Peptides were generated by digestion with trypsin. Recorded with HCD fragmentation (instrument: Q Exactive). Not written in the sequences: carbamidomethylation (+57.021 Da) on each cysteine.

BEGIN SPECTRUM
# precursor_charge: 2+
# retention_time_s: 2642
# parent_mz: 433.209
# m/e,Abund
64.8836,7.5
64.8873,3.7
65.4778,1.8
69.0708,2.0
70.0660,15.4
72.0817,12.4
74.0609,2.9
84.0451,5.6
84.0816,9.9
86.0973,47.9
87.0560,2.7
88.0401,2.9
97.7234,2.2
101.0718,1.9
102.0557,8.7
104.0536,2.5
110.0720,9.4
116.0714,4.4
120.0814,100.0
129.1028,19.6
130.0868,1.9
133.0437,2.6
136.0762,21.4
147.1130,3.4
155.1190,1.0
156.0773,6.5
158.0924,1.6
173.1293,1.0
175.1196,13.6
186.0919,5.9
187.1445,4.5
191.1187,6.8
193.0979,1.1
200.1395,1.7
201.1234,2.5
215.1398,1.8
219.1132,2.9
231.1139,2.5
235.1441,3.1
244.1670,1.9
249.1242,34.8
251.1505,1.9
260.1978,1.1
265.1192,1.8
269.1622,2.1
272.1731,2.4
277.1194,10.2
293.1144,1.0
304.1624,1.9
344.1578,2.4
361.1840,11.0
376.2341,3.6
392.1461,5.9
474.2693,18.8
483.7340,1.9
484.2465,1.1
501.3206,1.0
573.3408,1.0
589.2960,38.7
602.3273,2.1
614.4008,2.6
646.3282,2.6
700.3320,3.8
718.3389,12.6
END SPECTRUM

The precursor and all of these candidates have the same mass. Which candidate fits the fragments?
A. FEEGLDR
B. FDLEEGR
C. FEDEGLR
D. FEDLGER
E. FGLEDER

D, which is FEDLGER. b and y ions matched: 4 for A, 3 for B, 6 for C, 8 for D and 3 for E.

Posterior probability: 0.99
Peaks accounted for:
84.05 imm E-H2O
86.10 imm L/I
88.04 imm D
102.06 imm E
120.08 imm F
158.09 y1-NH3+
175.12 y1+
249.12 a2+
277.12 b2+
304.16 y2+
344.16 y3-NH3+
361.18 y3+
392.15 b3+
474.27 y4+
589.30 y5+
700.33 y6-H2O+
718.34 y6+